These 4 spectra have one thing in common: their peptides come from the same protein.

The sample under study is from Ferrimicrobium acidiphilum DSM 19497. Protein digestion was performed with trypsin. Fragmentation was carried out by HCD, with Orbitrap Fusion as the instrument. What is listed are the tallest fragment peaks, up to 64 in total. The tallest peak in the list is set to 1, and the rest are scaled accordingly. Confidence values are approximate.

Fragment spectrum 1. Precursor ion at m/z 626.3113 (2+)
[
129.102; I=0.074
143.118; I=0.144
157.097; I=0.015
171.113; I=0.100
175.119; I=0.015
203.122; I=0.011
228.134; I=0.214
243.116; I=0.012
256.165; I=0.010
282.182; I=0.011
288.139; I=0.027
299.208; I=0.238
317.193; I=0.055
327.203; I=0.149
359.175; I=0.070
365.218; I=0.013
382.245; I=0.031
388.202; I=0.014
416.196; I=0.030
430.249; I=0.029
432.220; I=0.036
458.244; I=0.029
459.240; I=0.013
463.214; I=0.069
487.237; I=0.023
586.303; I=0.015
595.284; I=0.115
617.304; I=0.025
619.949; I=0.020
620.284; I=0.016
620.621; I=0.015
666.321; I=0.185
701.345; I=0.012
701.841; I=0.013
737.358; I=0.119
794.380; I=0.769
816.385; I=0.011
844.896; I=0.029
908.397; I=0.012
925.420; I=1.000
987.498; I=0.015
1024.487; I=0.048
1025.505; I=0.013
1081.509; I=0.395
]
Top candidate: AVGVMGAAYDAAR - 99%
Identified fragments:
- 175.12: y1
- 317.19: y3
- 432.22: y4
- 595.28: y5
- 666.32: y6
- 737.36: y7
- 794.38: y8
- 925.42: y9
- 463.21: y9^2
- 1024.49: y10
- 1081.51: y11
- 171.11: b2
- 228.13: b3
- 327.20: b4
- 458.24: b5
- 586.30: b7
- 908.40: y9-17
- 143.12: a2
- 299.21: a4
- 430.25: a5
- 617.30: prec-18^2
- 129.10: int(VG-28)
- 157.10: int(VG)
- 256.17: int(VGV)
- 288.14: int(GVM)
- 359.18: int(VMGA)

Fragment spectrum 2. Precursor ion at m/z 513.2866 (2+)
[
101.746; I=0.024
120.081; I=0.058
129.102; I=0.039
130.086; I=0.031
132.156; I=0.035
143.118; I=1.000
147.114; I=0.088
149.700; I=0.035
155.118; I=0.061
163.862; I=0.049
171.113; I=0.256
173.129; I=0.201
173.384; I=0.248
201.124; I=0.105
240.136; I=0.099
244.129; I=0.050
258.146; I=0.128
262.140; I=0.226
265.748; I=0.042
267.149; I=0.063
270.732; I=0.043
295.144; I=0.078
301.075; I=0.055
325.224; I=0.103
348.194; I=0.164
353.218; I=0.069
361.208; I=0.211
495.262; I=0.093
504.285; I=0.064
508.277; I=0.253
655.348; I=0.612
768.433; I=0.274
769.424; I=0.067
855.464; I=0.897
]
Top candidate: GLSLFFVDK - 99%
Identified fragments:
- 147.11: y1
- 262.14: y2
- 361.21: y3
- 508.28: y4
- 655.35: y5
- 768.43: y6
- 855.46: y7
- 171.11: b2
- 258.15: b3
- 129.10: y1-18
- 130.09: y1-17
- 244.13: y2-18
- 240.14: b3-18
- 353.22: b4-18
- 143.12: a2
- 504.29: prec-18^2
- 173.13: int(LS-28)
- 201.12: int(LS)
- 267.15: int(FF-28)
- 295.14: int(FF)
- 348.19: int(SLF)
- 495.26: int(SLFF)
- 120.08: imm F

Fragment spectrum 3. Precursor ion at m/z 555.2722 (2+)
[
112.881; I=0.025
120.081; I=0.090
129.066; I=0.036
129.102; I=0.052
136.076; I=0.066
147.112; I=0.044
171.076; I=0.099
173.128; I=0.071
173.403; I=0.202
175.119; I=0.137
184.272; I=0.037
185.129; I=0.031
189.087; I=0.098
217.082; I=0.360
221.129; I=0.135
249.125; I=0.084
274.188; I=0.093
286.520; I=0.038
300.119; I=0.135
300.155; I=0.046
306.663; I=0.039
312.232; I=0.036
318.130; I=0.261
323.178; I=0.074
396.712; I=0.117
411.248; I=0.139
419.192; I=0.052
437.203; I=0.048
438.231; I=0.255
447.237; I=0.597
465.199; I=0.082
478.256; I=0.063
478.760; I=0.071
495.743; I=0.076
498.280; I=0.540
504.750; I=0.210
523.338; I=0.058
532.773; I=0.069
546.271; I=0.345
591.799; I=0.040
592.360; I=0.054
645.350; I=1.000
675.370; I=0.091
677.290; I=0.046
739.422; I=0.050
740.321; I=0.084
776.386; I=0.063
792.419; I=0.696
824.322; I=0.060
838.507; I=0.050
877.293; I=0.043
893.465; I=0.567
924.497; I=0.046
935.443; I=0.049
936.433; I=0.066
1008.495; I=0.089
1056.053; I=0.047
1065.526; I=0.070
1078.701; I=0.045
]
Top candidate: TDTFFSHVR - 99%
Identified fragments:
- 175.12: y1
- 274.19: y2
- 411.25: y3
- 498.28: y4
- 645.35: y5
- 323.18: y5^2
- 792.42: y6
- 396.71: y6^2
- 893.47: y7
- 447.24: y7^2
- 1008.50: y8
- 504.75: y8^2
- 217.08: b2
- 318.13: b3
- 465.20: b4
- 438.23: y7-18^2
- 495.74: y8-18^2
- 300.12: b3-18
- 189.09: a2
- 437.20: a4
- 546.27: prec-18^2
- 221.13: int(TF-28)
- 249.13: int(TF)
- 120.08: imm F

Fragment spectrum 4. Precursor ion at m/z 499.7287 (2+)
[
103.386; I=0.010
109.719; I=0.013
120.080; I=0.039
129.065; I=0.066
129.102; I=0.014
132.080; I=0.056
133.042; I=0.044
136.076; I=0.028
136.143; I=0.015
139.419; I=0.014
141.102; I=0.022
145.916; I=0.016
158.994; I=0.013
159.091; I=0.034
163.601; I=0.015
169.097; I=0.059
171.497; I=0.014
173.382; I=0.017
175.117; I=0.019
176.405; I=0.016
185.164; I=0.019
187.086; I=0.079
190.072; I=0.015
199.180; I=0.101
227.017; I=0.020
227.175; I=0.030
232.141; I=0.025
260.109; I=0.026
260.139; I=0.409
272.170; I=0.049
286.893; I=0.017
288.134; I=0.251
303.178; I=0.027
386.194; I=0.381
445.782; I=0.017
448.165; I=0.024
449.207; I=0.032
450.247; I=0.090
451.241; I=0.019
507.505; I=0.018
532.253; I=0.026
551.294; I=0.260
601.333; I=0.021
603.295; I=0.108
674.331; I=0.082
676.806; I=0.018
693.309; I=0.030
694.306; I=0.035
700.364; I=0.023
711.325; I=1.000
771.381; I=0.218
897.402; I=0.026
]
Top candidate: TWC(+57.02)TFAGR - 99%
Identified fragments:
- 175.12: y1
- 232.14: y2
- 303.18: y3
- 450.25: y4
- 551.29: y5
- 711.33: y6
- 897.40: y7
- 449.21: y7^2
- 288.13: b2
- 448.17: b3
- 693.31: y6-18
- 260.14: a2
- 129.07: int(AG)
- 120.08: imm F
- 133.04: imm C(cam)
- 159.09: imm W
Probable co-eluting peptide: LIPAAMEPR/2 at m/z 499.28, with b2 227.18, y2 272.17, y4 532.25, y5 603.30, y6 674.33, y7 771.38

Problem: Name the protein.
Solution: Acyl-CoA dehydrogenase (mmgC2, A0A0D8FX33).

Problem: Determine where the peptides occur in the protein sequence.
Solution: TDTFFSHVR (2-10), TWCTFAGR (278-285), GLSLFFVDK (305-313), AVGVMGAAYDAAR (389-401).

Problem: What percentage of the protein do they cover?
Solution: The peptides include 39 of the 519 residues of the protein (8%).